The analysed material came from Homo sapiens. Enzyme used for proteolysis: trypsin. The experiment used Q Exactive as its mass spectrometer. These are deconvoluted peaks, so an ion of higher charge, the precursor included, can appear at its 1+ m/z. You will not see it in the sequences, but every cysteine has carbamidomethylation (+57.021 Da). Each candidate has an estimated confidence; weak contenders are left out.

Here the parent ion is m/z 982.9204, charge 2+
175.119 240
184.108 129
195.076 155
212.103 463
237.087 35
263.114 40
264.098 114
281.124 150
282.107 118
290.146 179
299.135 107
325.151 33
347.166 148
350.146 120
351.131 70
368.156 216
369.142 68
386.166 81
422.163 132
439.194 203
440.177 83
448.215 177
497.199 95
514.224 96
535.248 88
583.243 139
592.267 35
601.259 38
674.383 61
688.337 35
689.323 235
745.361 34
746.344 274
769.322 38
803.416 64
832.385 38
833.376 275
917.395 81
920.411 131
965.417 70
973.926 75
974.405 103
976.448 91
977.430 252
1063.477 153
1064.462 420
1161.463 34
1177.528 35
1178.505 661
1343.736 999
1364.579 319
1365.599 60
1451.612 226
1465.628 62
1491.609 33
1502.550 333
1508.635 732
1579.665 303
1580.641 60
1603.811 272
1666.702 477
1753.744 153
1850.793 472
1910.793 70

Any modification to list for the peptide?
Yes, the peptide is modified: deamidation on N20.

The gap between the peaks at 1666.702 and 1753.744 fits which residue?
The interval measures 87.042 and matches serine (S), residue mass 87.032.

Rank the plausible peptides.
NPSSAGSWNSGSSGPGSTGN[+0.9840]R, 99%

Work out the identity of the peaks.
- y1 +R, 175.119
- y2 +N[+0.9840], 290.146
- y3 +G, 347.166
- y4 +T, 448.215
- y5 +S, 535.248
- y6 +G, 592.267
- y7 +P, 689.323
- y8 +G, 746.344
- y9 +S, 833.376
- y10 +S, 920.411
- y11 +G, 977.430
- y12 +S, 1064.462
- y13 +N, 1178.505
- y14 +W, 1364.579
- y15 +S, 1451.612
- y16 +G, 1508.635
- y17 +A, 1579.665
- y18 +S, 1666.702
- y19 +S, 1753.744
- y20 +P, 1850.793
- b2 +NP, 212.103
- b3 +S, 299.135
- b4 +S, 386.166
- b6 +AG, 514.224
- b7 +S, 601.259
- y13-NH3, 1161.463
- y16-NH3, 1491.609
- y20-NH3²⁺, 917.395
- b2-NH3, 195.076
- b3-H2O, 281.124
- b3-NH3, 282.107
- b4-H2O, 368.156
- b4-NH3, 369.142
- b5-H2O, 439.194
- b5-NH3, 440.177
- b6-NH3, 497.199
- b7-H2O, 583.243
- b8-H2O, 769.322
- a2, 184.108
- p-H2O²⁺, 973.926
- p-NH3²⁺, 974.405

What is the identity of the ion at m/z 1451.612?
m/z: 1451.612 | Ion: y15 | Description: the last 15 residues (SWNSGSSGPGSTGNR), charge 1+

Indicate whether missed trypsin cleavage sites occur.
It has none.

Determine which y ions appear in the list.
y1, y2, y3, y4, y5, y6, y7, y8, y9, y10, y11, y12, y13, y14, y15, y16, y17, y18, y19 and y20.

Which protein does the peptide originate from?
Fibrinogen alpha chain (FGA, P02671), residues 288 to 308.